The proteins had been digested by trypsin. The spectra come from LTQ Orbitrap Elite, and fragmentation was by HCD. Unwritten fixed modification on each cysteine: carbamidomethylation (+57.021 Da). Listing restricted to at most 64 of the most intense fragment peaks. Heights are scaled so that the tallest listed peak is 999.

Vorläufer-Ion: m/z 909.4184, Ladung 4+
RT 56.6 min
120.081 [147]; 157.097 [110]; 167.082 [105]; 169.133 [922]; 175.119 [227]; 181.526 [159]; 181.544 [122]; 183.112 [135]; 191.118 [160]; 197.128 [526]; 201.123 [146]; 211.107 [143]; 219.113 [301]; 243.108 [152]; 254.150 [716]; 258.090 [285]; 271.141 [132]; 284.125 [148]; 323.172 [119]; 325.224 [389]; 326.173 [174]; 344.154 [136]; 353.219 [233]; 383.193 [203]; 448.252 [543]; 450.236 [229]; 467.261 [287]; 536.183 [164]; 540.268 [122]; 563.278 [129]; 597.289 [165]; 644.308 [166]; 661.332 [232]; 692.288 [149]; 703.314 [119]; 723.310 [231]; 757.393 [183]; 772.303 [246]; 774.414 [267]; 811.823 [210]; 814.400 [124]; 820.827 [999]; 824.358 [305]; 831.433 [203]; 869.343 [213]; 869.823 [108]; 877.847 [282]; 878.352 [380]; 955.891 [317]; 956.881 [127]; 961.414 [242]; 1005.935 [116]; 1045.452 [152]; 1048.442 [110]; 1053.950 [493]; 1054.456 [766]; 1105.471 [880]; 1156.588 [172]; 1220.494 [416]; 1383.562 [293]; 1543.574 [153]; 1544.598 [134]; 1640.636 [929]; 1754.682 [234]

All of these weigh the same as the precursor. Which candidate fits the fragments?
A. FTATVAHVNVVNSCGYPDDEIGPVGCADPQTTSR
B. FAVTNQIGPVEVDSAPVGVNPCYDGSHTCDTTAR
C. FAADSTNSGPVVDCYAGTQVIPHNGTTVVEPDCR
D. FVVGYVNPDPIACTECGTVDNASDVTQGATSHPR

B, that is, FAVTNQIGPVEVDSAPVGVNPCYDGSHTCDTTAR. b and y ions matched: 1 for A, 24 for B, 2 for C and 1 for D.

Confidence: high
Fragment assignments: 175.12 y1, 448.25 y4, 563.28 y5, 723.31 y6, 824.36 y7, 961.41 y8, 1048.44 y9, 1105.47 y10, 1220.49 y11, 1383.56 y12, 692.29 y12^2, 1543.57 y13, 772.30 y13^2, 1640.64 y14, 820.83 y14^2, 1754.68 y15, 877.85 y15^2, 955.89 y17^2, 1053.95 y19^2, 219.11 b2, 661.33 b6, 774.41 b7, 831.43 b8, 1156.59 b11, 811.82 y14-H2O^2, 869.34 y15-NH3^2, 644.31 b6-NH3, 757.39 b7-NH3, 814.40 b8-NH3, 191.12 a2, 157.10 internal-VG, 169.13 internal-PV-CO, 183.11 internal-VT-H2O, 197.13 internal-PV, 201.12 internal-VT, 243.11 internal-NQ, 254.15 internal-GPV, 258.09 internal-PC, 271.14 internal-GVN, 326.17 internal-PVE, 344.15 internal-TNQ, 353.22 internal-PVGV, 383.19 internal-GPVE, 467.26 internal-PVGVN, 536.18 internal-PCYD, 540.27 internal-PVEVD, 120.08 immonium F, 878.35 y15^2 iso1, 1054.46 y19^2 iso1